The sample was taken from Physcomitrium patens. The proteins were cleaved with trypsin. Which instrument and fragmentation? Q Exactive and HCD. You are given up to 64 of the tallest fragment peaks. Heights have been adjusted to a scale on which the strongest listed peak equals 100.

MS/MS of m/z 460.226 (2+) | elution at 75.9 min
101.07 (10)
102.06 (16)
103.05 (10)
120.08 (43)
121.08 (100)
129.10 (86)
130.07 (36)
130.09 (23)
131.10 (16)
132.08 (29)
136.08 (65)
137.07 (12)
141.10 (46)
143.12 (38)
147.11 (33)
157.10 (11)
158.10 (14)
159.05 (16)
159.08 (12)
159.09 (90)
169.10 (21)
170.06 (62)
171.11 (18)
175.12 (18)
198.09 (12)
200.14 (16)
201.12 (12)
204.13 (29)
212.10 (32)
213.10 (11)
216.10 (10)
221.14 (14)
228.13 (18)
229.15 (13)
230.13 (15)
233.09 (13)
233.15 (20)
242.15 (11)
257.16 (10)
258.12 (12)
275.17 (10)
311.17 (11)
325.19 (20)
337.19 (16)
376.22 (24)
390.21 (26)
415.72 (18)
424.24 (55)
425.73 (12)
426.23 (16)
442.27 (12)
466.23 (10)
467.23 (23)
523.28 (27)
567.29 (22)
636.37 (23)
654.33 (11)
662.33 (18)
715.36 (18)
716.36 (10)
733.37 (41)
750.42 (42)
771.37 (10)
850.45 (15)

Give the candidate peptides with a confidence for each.
WANSAWGK
Est. probability: 0.95

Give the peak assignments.
129.10 y1-18, 130.09 y1-17, 147.11 y1, 159.09 immonium W, 204.13 y2, 230.13 a2, 258.12 b2, 390.21 y3, 662.33 y6, 715.36 y7-18, 733.37 y7

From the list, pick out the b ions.
b2.

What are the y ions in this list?
y1, y2, y3, y6 and y7.

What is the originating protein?
Large ribosomal subunit protein eL14 domain-containing protein (LOC112277028, A0A7I4CKJ0), residues 85 to 92.